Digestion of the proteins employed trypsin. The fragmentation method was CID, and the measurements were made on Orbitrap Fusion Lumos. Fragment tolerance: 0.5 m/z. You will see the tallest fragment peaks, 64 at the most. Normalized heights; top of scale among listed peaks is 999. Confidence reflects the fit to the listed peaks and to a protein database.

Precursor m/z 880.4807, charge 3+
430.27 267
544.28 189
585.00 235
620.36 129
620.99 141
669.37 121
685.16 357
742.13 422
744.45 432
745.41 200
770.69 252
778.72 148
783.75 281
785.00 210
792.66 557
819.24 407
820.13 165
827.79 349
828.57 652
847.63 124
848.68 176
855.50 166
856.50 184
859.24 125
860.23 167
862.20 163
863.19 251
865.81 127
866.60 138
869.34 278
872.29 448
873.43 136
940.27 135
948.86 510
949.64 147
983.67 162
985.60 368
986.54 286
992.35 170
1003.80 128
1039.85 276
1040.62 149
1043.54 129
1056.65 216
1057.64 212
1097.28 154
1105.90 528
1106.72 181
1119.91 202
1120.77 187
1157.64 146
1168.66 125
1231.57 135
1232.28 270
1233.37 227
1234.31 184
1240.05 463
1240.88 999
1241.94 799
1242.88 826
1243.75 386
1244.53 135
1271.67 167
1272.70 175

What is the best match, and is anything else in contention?
- (+304.21)-SK(+304.21)ENTAENTALQSLNPSAR - near certain

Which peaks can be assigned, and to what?
430.27 -> y4+, 544.28 -> y5+, 585.00 -> b5++, 620.36 -> b6++, 685.16 -> b7++, 742.13 -> b8++, 744.45 -> y7+, 745.41 -> y7+ iso1, 792.66 -> b9++, 827.79 -> b10++, 855.50 -> y8-NH3+, 948.86 -> b12++, 985.60 -> y9+, 986.54 -> y9+ iso1, 992.35 -> b13++, 1056.65 -> y10+, 1105.90 -> b15++, 1157.64 -> y11+, 1168.66 -> b5+, 1271.67 -> y12+